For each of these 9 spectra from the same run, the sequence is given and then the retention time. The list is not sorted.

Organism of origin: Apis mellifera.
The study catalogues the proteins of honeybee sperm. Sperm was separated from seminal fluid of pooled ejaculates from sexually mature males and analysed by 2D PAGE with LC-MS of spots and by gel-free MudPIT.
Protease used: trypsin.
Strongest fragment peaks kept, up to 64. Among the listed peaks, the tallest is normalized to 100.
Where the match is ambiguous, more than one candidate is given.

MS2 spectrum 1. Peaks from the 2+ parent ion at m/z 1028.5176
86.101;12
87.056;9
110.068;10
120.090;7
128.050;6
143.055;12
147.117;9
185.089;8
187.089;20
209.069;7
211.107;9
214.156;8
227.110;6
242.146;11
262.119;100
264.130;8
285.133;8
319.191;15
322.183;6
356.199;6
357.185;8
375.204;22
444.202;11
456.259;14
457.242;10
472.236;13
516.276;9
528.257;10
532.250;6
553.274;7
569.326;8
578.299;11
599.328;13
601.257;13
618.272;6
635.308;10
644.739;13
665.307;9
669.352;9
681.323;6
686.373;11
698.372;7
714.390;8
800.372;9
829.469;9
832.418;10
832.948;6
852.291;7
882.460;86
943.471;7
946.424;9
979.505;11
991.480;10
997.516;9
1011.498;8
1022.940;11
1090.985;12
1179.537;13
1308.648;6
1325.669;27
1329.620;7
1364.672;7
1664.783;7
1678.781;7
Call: FNLQDISQIDPSELHATK
Posterior probability: 99%
Peak assignments: {"Imm-N": 87.056, "y1": 147.117, "PS internal": 185.089, "LQ-CO internal": 214.156, "LQ internal": 242.146, "b2": 262.119, "y3": 319.191, "LHA internal": 322.183, "b3-H2O": 357.185, "b3": 375.204, "QDIS internal": 444.202, "y4": 456.259, "y5": 569.326, "b5-NH3": 601.257, "b5": 618.272, "PSELHA internal": 635.308, "y6": 698.372, "b7-H2O": 800.372, "y15-H2O²⁺": 832.418, "y8": 882.460, "y9-H2O": 979.505, "y9": 997.516, "y12-NH3": 1308.648, "y12": 1325.669, "y15-NH3": 1664.783}
Eluted at 21.4 min

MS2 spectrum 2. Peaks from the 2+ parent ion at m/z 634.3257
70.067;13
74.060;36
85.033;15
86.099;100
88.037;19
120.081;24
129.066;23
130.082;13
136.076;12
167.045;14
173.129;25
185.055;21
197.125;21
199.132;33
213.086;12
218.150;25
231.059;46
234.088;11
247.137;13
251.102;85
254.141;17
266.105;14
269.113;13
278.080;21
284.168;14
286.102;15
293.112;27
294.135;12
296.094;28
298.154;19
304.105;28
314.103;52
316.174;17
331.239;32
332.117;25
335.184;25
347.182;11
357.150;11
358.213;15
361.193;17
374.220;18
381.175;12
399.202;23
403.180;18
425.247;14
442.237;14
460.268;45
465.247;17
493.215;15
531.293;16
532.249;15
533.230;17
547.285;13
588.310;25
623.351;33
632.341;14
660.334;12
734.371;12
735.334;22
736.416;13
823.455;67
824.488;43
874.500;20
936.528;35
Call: DDTISIYELAK
Posterior probability: 99%
Peak assignments: {"Imm-T": 74.060, "Imm-L/I": 86.099, "a1": 88.037, "y1-NH3": 130.082, "Imm-Y": 136.076, "y2": 218.150, "b2": 231.059, "a3": 304.105, "b3-H2O": 314.103, "y3": 331.239, "b3": 332.117, "y4": 460.268, "y5": 623.351, "y6": 736.416, "y7": 823.455, "y8": 936.528}
Eluted at 21.1 min

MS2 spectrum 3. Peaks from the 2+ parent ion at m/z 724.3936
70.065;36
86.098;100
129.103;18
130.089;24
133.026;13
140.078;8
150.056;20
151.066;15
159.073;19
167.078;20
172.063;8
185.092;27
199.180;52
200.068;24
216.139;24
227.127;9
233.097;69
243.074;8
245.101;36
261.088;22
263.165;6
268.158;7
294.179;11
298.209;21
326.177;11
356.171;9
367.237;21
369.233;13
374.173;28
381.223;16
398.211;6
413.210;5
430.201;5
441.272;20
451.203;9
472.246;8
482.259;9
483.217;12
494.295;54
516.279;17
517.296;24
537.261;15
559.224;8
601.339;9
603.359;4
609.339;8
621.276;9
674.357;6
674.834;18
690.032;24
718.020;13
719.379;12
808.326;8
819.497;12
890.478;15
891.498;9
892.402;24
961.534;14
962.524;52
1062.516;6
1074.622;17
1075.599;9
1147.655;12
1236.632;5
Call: EMLIAAPLDLSFK
Posterior probability: 99%
Peak assignments: {"Imm-P": 70.065, "Imm-L/I": 86.098, "y1-H2O": 129.103, "y1-NH3": 130.089, "a2": 233.097, "b2-H2O": 243.074, "b2": 261.088, "y2": 294.179, "LIA internal": 298.209, "b3-H2O": 356.171, "b3": 374.173, "y4": 494.295, "y8": 890.478, "y9": 961.534, "y10": 1074.622}
Eluted at 30.0 min

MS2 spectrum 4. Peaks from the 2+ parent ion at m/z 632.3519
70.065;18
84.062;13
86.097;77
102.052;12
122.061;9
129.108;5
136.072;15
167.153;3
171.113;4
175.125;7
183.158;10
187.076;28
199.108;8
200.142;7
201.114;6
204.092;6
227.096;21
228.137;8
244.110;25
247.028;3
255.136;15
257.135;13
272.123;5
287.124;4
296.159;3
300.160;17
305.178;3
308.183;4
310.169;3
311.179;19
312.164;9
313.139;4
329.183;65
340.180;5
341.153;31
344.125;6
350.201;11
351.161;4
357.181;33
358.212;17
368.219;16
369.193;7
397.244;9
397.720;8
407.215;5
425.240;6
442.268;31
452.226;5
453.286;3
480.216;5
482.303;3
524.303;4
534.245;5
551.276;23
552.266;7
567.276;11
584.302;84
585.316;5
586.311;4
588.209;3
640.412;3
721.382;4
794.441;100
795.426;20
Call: LGEGLPLPENPK
Posterior probability: 99%
Peak assignments: {"Imm-P": 70.065, "Imm-L/I": 86.097, "Imm-E": 102.052, "b2": 171.113, "b3": 300.160, "a4": 329.183, "y6-H2O²⁺": 340.180, "b4": 357.181, "y3": 358.212, "y7²⁺": 397.720, "PLPEN internal": 551.276, "y5-NH3": 567.276, "y5": 584.302, "y7": 794.441}
Eluted at 16.9 min

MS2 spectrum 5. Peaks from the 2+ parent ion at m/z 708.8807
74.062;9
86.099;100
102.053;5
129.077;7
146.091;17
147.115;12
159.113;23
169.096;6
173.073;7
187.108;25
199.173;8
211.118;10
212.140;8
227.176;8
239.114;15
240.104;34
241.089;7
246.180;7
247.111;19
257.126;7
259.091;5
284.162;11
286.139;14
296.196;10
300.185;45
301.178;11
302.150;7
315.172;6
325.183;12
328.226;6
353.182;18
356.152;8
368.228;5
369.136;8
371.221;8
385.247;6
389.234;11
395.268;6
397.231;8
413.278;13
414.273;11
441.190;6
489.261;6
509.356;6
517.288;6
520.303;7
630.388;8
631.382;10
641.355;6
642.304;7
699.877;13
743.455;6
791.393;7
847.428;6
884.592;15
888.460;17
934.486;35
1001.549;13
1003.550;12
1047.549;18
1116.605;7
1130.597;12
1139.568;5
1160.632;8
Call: QQILSTLEDELK
Posterior probability: 99%
Peak assignments: {"Imm-T": 74.062, "Imm-L/I": 86.099, "Imm-E": 102.053, "y1": 147.115, "b2-H2O": 239.114, "b2-NH3": 240.104, "b2": 257.126, "b3-NH3": 353.182, "y3-H2O": 371.221, "y3": 389.234, "precursor-H2O²⁺": 699.877, "y7": 847.428, "y8": 934.486, "y9": 1047.549, "b10-H2O": 1139.568, "y10": 1160.632}
Eluted at 25.1 min

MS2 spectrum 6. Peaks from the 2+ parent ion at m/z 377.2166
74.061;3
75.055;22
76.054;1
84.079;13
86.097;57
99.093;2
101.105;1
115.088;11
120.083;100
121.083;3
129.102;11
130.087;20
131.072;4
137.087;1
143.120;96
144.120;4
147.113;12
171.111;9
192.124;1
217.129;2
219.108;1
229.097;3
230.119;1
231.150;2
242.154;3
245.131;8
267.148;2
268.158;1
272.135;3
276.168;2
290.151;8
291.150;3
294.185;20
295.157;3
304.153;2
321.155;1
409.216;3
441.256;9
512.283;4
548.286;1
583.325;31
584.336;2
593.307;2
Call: GIAAFFK
Posterior probability: 99%
Peak assignments: {"Imm-K-NH3": 84.079, "Imm-L/I": 86.097, "Imm-K": 101.105, "Imm-F": 120.083, "y1-H2O": 129.102, "y1-NH3": 130.087, "a2": 143.120, "a2+i": 144.120, "y1": 147.113, "b2": 171.111, "b3": 242.154, "y2-H2O": 276.168, "AAF internal": 290.151, "AAF internal+i": 291.150, "y2": 294.185, "y3": 441.256, "y4": 512.283, "y5": 583.325, "y5+i": 584.336}
Eluted at 18.0 min

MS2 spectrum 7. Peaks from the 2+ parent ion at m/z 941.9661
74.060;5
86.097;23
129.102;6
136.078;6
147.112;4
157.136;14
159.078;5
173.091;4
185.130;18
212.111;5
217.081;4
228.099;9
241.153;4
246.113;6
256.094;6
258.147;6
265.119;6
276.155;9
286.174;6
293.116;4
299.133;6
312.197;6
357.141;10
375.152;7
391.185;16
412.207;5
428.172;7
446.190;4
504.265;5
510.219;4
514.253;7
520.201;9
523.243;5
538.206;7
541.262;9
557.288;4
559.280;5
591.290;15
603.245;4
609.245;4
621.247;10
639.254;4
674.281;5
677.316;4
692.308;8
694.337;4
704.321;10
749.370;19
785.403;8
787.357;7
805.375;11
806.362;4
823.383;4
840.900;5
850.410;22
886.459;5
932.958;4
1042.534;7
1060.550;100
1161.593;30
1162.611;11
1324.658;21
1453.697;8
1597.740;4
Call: IATGSEYTPLTGTSIDEK
Posterior probability: 99%
Peak assignments: {"Imm-T": 74.060, "Imm-L/I": 86.097, "y1-H2O": 129.102, "Imm-Y": 136.078, "y1": 147.112, "a2": 157.136, "TG internal": 159.078, "AT internal": 173.091, "b2": 185.130, "SE internal": 217.081, "y2-H2O": 258.147, "YT internal": 265.119, "y2": 276.155, "b3": 286.174, "EY internal": 293.116, "TGSE internal": 375.152, "y3": 391.185, "b5-H2O": 412.207, "y4": 504.265, "b6-H2O": 541.262, "PLTGTS internal": 557.288, "b6": 559.280, "y5": 591.290, "b7-H2O": 704.321, "y7": 749.370, "b8-H2O": 805.375, "b8": 823.383, "y16-H2O²⁺": 840.900, "y8": 850.410, "precursor-H2O²⁺": 932.958, "y10-H2O": 1042.534, "y10": 1060.550, "y11": 1161.593, "y11+i": 1162.611, "y12": 1324.658, "y13": 1453.697, "y15": 1597.740}
Eluted at 16.2 min

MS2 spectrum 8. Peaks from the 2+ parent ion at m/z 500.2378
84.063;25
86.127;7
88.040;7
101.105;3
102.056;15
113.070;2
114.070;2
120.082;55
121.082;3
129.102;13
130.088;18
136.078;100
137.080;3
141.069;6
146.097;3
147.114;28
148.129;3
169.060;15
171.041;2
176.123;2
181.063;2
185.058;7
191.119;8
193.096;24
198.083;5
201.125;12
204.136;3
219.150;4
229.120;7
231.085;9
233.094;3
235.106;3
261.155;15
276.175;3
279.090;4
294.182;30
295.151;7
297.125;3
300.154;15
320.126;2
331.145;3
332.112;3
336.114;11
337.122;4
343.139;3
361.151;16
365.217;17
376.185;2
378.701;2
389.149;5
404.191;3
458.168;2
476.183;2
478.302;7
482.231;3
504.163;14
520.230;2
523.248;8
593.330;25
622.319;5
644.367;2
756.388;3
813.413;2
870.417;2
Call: EGGYDLAFK
Posterior probability: 90%
Peak assignments: {"Imm-D": 88.040, "Imm-K": 101.105, "a1": 102.056, "Imm-F": 120.082, "Imm-F+i": 121.082, "y1-H2O": 129.102, "y1-NH3": 130.088, "Imm-Y": 136.078, "Imm-Y+i": 137.080, "y1": 147.114, "b2-H2O": 169.060, "DL-CO internal": 201.125, "DL internal": 229.120, "y2-H2O": 276.175, "y2": 294.182, "DLA internal": 300.154, "GYD internal": 336.114, "GYD internal+i": 337.122, "y3": 365.217, "y6²⁺": 378.701, "b4-H2O": 389.149, "y4": 478.302, "b5-H2O": 504.163, "y5": 593.330, "y6": 756.388, "y7": 813.413, "y8": 870.417}
Eluted at 14.7 min

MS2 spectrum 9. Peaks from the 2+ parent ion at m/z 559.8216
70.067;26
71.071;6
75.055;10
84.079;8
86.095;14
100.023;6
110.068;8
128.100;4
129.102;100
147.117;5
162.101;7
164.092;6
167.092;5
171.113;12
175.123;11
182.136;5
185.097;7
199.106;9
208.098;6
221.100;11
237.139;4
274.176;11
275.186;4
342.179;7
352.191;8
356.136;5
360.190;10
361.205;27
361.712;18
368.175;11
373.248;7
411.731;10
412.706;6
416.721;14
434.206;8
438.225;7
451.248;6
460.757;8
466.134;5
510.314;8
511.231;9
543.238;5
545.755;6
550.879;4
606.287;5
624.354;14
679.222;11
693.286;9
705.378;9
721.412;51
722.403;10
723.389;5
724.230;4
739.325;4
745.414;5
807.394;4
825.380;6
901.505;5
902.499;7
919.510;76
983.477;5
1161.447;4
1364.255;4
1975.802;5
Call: AKPTPNHVVR
Posterior probability: 99%
Peak assignments: {"Imm-P": 70.067, "Imm-P+i": 71.071, "Imm-K-NH3": 84.079, "y1": 175.123, "y6²⁺": 361.205, "y6²⁺+i": 361.712, "y3": 373.248, "y7²⁺": 411.731, "y8-H2O²⁺": 451.248, "y4": 510.314, "y5": 624.354, "y6": 721.412, "y6+i": 722.403, "y8-H2O": 901.505, "y8-NH3": 902.499, "y8": 919.510}
Eluted at 8.0 min